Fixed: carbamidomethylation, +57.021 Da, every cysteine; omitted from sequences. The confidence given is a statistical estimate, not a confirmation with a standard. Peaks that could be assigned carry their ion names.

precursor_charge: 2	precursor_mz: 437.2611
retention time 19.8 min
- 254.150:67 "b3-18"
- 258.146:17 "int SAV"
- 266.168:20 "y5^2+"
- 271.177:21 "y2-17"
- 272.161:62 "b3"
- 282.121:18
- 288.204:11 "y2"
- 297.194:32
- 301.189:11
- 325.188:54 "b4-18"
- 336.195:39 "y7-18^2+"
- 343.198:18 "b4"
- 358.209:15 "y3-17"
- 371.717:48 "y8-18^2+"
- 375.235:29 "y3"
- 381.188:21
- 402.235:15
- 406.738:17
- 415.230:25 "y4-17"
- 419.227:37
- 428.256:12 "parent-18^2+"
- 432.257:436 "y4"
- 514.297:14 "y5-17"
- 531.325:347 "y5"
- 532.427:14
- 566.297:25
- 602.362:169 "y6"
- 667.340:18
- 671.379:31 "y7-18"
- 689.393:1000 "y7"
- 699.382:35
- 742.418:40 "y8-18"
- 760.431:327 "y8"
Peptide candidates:
1. LASAVGSLR [secure, 99%]
PTMs: none | Molecular formula: C37H68N12O12 | Monoisotopic mass: 872.5080 Da | Error: -0.4 ppm | Bond coverage: 7 of 8 | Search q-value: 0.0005 | Protein match: Mechanosensitive channel MscK (mscK, P77338) | Protein positions: 534-542 | Taxon: Escherichia coli | Precursor neutral mass: 872.508 Da | Residues whose order the peaks leave open: L8-R9

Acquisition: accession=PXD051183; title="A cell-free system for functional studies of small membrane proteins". Origin (species): Escherichia coli. Sample conditions: extract: anti-FLAG magnetic bead pull-down. The peptides come from proteins digested with trypsin. Analysis was carried out on Orbitrap Exploris 480.